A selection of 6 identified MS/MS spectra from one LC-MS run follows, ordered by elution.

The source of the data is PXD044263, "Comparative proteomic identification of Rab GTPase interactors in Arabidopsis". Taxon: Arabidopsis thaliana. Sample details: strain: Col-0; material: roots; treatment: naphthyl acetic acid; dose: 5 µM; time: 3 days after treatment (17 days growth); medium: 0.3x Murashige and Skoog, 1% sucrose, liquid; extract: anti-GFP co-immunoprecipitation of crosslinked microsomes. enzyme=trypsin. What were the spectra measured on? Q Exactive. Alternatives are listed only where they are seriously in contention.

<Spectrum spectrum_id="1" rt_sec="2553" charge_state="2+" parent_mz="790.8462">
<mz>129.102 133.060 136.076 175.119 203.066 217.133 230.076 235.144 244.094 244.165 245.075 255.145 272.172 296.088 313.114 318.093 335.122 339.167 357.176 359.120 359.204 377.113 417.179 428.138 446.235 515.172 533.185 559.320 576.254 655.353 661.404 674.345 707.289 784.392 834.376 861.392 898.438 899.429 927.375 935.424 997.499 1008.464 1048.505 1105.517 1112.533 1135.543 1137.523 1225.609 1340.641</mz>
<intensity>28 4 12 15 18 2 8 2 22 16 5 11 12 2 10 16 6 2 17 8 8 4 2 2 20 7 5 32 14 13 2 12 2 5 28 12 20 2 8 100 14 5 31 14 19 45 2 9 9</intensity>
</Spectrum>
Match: SDDQSITC[Carbamidomethyl]DISSPR (0.99)
Interpreted peaks:
- 935.424: y8
- 1135.543: y10
- 559.320: y5
- 1048.505: y9
- 834.376: y7
- 244.094: internal-DQ
- 446.235: y4
- 203.066: b2
- 318.093: b3
- 175.119: y1
- 674.345: y6
- 272.172: y2
- 255.145: y2-NH3
- 359.204: y3
- 515.172: b5-H2O
- 533.185: b5
- 377.113: internal-TC[Carbamidomethyl]D
- 428.138: b4-H2O
Likely co-fragmented peptide: GGDENPFGDDASATPK (2+, m/z 789.34): b3 230.076, y2 244.165, b4 359.120, y9 861.392, y10 1008.464, y11 1105.517

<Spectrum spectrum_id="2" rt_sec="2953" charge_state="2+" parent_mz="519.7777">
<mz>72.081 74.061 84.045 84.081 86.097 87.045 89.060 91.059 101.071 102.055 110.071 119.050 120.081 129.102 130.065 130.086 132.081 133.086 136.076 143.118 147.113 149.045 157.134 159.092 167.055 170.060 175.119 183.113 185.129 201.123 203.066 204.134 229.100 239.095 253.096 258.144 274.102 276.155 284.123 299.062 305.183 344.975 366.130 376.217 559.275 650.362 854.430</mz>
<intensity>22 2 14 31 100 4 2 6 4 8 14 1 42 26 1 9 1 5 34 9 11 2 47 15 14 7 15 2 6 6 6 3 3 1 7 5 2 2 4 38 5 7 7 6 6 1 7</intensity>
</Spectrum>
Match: AISDYLASAK (0.90)
Interpreted peaks:
- 86.097: L/I immonium
- 157.134: a2
- 136.076: Y immonium
- 84.081: K-NH3 immonium
- 129.102: y1-H2O
- 147.113: y1
- 130.086: y1-NH3
- 366.130: internal-SDY
- 854.430: y8
- 185.129: b2
- 201.123: y2-NH3
- 203.066: internal-SD
- 376.217: y4
- 305.183: y3

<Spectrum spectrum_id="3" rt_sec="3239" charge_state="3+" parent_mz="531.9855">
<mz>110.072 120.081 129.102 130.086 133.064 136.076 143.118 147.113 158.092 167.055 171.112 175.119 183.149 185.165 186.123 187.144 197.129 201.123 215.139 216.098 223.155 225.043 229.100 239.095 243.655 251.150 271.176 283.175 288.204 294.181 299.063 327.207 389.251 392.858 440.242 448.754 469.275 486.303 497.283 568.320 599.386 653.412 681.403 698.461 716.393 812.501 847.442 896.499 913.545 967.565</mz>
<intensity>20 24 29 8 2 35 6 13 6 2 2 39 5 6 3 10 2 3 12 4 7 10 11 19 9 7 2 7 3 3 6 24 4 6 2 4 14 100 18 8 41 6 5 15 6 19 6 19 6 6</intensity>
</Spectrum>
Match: RKPDALTNVLPTLR (0.99)
Interpreted peaks:
- 486.303: y4
- 599.386: y5
- 175.119: y1
- 812.501: y7
- 896.499: b8
- 497.283: b4
- 698.461: y6
- 469.275: y4-NH3
- 215.139: internal-LT
- 187.144: internal-LT-CO
- 243.655: y4++
- 568.320: b5
- 913.545: y8
- 653.412: a6
- 158.092: y1-NH3
- 681.403: b6
- 216.098: internal-TN
- 389.251: y3
- 448.754: b8++
- 186.123: y3-H2O++
- 288.204: y2
- 440.242: b8-NH3++
- 197.129: internal-LT-H2O
- 271.176: y2-NH3

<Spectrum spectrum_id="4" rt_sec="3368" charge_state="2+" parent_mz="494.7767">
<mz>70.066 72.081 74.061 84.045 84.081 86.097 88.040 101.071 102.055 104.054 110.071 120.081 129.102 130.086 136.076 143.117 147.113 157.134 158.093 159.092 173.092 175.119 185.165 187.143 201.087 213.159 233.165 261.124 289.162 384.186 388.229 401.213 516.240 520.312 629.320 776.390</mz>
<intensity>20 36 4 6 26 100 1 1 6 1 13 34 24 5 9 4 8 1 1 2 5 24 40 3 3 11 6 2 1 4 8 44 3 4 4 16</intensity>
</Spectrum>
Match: VIFLDPER (0.99)
Interpreted peaks:
- 86.097: L/I immonium
- 401.213: y3
- 185.165: a2
- 72.081: V immonium
- 120.081: F immonium
- 175.119: y1
- 70.066: P immonium
- 776.390: y6
- 213.159: b2
- 102.055: E immonium
- 84.045: E-H2O immonium
- 629.320: y5
- 384.186: y3-NH3
- 516.240: y4
- 88.040: D immonium
- 158.093: y1-NH3

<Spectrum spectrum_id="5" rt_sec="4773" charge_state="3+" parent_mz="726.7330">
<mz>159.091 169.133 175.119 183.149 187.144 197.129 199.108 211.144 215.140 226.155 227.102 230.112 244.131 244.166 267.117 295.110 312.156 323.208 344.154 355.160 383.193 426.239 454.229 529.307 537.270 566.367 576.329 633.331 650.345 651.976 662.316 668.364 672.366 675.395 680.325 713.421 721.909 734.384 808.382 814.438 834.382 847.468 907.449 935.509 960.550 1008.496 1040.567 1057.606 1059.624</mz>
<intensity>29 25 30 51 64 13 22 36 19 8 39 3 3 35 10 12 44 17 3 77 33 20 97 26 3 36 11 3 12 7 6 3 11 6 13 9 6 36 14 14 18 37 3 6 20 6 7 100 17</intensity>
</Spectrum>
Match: TLPVDAAPEQVPLLTQNFPK (0.90)
Interpreted peaks:
- 1057.606: y9
- 454.229: internal-PEQV
- 355.160: internal-PEQ
- 187.144: a2
- 312.156: internal-PVD
- 847.468: y7
- 734.384: y6
- 244.166: y2
- 383.193: internal-PVDA
- 529.307: y9++
- 960.550: y8
- 215.140: b2
- 197.129: b2-H2O
- 650.345: b7-H2O
- 226.155: y2-H2O
- 668.364: b7
- 633.331: y5

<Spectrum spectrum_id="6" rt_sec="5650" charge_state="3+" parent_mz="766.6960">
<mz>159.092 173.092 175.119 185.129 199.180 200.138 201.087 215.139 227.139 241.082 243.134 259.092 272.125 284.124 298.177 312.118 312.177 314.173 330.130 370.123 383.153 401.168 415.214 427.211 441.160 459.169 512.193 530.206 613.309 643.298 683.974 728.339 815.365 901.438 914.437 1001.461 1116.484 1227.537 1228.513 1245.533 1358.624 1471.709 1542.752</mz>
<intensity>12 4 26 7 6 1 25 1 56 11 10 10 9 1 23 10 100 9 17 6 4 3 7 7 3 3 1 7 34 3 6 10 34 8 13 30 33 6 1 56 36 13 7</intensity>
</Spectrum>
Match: [Acetyl]-AIAEEEAALIEDSVSDSVDHR (0.99)
Interpreted peaks:
- 312.177: y2
- 227.139: b2
- 1245.533: y11
- 1358.624: y12
- 815.365: y7
- 613.309: y5
- 1116.484: y10
- 1001.461: y9
- 175.119: y1
- 201.087: internal-AE
- 298.177: b3
- 330.130: internal-AEE
- 1471.709: y13
- 914.437: y8
- 241.082: internal-EE-H2O
- 728.339: y6
- 259.092: internal-EE
- 312.118: internal-AEE-H2O
- 243.134: internal-IE
- 314.173: internal-IAE
- 272.125: internal-EAA
- 1542.752: y14
- 185.129: internal-IA
- 427.211: b4
- 1227.537: y11-H2O
- 173.092: internal-AE-CO
- 459.169: internal-AEEE
- 401.168: internal-EEAA
- 1228.513: y11-NH3
- 215.139: internal-IE-CO